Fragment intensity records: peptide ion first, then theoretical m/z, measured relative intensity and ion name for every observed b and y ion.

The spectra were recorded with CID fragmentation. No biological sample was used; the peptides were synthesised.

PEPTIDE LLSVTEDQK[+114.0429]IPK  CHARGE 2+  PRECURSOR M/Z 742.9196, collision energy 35
227.175 5 b2
244.166 45 y2
314.207 6 b3
357.250 17 y3
413.276 2 b4
486.261 2 y7²⁺
514.324 5 b5
536.785 16 y8²⁺
586.320 13 y9²⁺
599.388 19 y4
621.340 17 b10²⁺
629.836 77 y10²⁺
643.366 4 b6
669.867 3 b11²⁺
686.378 37 y11²⁺
727.446 26 y5
758.393 9 b7
842.473 34 y6
886.452 5 b8
971.516 34 y7
1072.563 65 y8
1128.589 22 b9
1171.632 10 y9
1241.674 100 b10
1258.664 18 y10
1338.726 2 b11

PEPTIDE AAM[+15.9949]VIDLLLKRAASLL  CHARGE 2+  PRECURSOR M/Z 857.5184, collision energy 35
389.185 22 b4
502.269 11 b5
617.296 22 b6
630.393 67 y6
656.394 11 b12²⁺
691.913 22 b13²⁺
712.964 22 y13²⁺
730.380 22 b7
735.429 100 b14²⁺
758.488 67 y7
786.481 22 y14²⁺
791.971 56 b15²⁺
843.464 33 b8
871.572 44 y8
956.549 33 b9
984.656 33 y9
1097.740 78 y10
1212.767 44 y11
1325.851 22 y12

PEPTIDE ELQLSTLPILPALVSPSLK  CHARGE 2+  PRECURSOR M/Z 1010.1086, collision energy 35
371.193 2 b3
444.282 2 y4
484.277 2 b4
531.314 7 y5
571.309 1 b5
630.382 3 y6
672.356 2 b6
674.434 2 y13²⁺
743.466 1 y7
768.474 18 y15²⁺
785.440 22 b7
814.503 1 y8
882.493 2 b8
889.045 3 y17²⁺
911.556 15 y9
945.587 2 y18²⁺
995.577 3 b9
1024.640 5 y10
1108.661 4 b10
1137.724 1 y11
1234.777 100 y12
1347.861 9 y13
1448.909 7 y14
1488.904 1 b14
1535.941 3 y15
1575.936 1 b15

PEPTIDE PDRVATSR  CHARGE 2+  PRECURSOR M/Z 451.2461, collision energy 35
175.119 8 y1
213.087 1 b2
262.151 1 y2
320.674 1 b6²⁺
345.206 100 y6²⁺
363.199 2 y3
369.188 7 b3
402.720 5 y7²⁺
434.236 15 y4
468.257 1 b4
533.304 15 y5
539.294 3 b5
640.341 2 b6
727.373 4 b7

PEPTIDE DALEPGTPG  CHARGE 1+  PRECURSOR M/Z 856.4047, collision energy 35
428.214 52 y5
429.198 4 b4
557.257 5 y6
583.272 1 b6
670.341 1 y7
684.320 100 b7